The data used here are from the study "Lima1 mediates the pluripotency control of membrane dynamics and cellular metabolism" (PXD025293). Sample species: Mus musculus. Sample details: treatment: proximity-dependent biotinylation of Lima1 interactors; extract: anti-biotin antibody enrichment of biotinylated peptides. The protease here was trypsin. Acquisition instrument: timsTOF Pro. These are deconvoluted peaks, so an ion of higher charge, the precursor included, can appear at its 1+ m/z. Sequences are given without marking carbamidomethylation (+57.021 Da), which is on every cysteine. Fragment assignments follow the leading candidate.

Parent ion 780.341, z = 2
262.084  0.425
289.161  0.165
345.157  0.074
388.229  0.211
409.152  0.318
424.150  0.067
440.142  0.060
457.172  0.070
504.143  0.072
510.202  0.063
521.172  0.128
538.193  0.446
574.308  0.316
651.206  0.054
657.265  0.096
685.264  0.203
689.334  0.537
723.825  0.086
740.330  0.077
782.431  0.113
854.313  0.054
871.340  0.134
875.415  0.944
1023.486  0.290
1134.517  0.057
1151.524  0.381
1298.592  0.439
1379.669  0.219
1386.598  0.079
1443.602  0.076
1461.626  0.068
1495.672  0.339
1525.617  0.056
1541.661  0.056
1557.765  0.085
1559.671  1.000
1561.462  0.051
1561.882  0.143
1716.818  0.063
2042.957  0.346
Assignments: 262.084 is b2; 289.161 is y3; 345.157 is b3-CH4SO; 388.229 is y4; 409.152 is b3; 424.150 is int M[Oxidation]FE; 510.202 is a4; 521.172 is b4-NH3; 538.193 is b4; 574.308 is y5; 657.265 is a5; 685.264 is b5; 689.334 is y6; 854.313 is b6-NH3; 871.340 is b6; 875.415 is y7; 1151.524 is y9; 1298.592 is y10; 1559.671 is parent
Suggested sequence: NM[Oxidation]FEFWDWVGGR, firm
Mods: oxidation on M2
Formula: C73H94N18O19S
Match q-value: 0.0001
From protein: Glucose-6-phosphate isomerase (Gpi, P06745)
Protein's organism: Mus musculus
Observed mass: 1558.667 Da